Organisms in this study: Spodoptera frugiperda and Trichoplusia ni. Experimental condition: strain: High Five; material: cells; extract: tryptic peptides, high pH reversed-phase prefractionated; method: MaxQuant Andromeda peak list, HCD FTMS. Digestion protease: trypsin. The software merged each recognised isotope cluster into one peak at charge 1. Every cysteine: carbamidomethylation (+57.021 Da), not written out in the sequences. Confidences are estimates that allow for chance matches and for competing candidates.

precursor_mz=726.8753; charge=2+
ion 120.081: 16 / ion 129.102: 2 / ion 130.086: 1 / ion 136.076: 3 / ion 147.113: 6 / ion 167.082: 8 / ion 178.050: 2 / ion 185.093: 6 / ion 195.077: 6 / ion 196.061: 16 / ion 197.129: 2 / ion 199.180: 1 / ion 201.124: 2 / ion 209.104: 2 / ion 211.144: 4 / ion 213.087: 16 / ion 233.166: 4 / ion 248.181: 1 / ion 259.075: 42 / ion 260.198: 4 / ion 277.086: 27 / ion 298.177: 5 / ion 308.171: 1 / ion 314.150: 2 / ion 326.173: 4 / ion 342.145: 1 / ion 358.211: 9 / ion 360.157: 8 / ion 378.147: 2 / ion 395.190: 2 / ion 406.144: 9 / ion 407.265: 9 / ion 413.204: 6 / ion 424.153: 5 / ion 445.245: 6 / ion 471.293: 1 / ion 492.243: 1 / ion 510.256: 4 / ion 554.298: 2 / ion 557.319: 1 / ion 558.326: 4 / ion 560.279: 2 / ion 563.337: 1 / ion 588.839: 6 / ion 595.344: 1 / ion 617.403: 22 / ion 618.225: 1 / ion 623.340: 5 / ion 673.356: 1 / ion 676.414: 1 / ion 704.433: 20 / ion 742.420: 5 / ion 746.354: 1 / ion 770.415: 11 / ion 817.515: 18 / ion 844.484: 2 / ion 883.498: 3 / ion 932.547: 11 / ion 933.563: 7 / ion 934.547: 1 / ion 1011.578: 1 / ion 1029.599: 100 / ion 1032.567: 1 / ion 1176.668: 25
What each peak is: 120.081 = imm F | 129.102 = y1-18 | 130.086 = y1-17 | 147.113 = y1 | 167.082 = internal-SP-18 | 185.093 = internal-SP | 201.124 = internal-IS | 211.144 = internal-PI | 213.087 = b2-64 | 259.075 = b2-18 | 260.198 = y2 | 277.086 = b2 | 298.177 = internal-ISP | 326.173 = internal-PDI | 358.211 = internal-PIF | 360.157 = b3-64 | 406.144 = b3-18 | 407.265 = y3 | 413.204 = internal-PDIS | 424.153 = b3 | 445.245 = internal-SPIF | 471.293 = internal-PIFI | 510.256 = internal-PDISP | 588.839 = y10^2+ | 617.403 = y5 | 618.225 = b5-18 | 623.340 = internal-PDISPI | 704.433 = y6 | 817.515 = y7 | 932.547 = y8 | 1029.599 = y9 | 1176.668 = y10
Interpretation: EM[Oxidation]FPDISPIFIK [99%]
Error: -0.7 ppm; Backbone bonds with an ion: 9 of 11; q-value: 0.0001; Protein's organism: Trichoplusia ni; Order not fixed by the main ion series: E1-M2, P8-I9